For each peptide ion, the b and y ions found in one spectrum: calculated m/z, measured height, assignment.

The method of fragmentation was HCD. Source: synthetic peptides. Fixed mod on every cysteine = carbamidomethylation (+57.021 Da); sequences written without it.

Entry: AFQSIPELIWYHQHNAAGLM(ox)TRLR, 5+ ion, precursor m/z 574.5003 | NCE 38
175.119 100 y1
219.113 76 b2
288.203 23 y2
347.171 32 b3
431.750 12 y7²⁺
434.203 26 b4
467.269 20 y8²⁺
502.787 33 y9²⁺
507.600 96 y13³⁺
547.287 17 b5
559.809 39 y10²⁺
561.955 53 y14³⁺
623.981 42 y15³⁺
628.338 77 y11²⁺
661.676 39 y16³⁺
692.367 65 y12²⁺
699.371 31 y17³⁺
760.897 63 y13²⁺
842.428 59 y14²⁺
935.468 56 y15²⁺

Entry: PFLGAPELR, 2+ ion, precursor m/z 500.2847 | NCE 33
175.119 12 y1
245.128 93 b2
257.653 1 y4²⁺
288.203 21 y2
358.213 13 b3
378.224 1 y7²⁺
415.234 5 b4
451.758 1 y8²⁺
486.271 5 b5
514.298 30 y4
585.336 10 y5
642.357 93 y6
712.366 2 b7
755.441 100 y7
902.509 40 y8

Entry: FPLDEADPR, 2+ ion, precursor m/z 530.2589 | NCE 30
175.119 5 y1
245.128 8 b2
272.172 100 y2
358.213 3 b3
456.725 8 y8²⁺
458.236 1 y4
473.239 4 b4
587.278 3 y5
602.282 2 b5
673.319 1 b6
702.305 9 y6
788.346 23 b7
815.389 10 y7
912.442 3 y8

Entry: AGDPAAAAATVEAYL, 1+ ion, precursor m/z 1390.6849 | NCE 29
244.093 2 b3
295.165 2 y2
341.146 2 b4
412.183 9 b5
483.220 32 b6
495.245 2 y4
554.257 66 b7
625.294 100 b8
696.331 82 b9
797.379 47 b10
837.435 1 y8
896.447 19 b11
1025.490 30 b12
1096.527 31 b13
1147.599 4 y12
1259.590 9 b14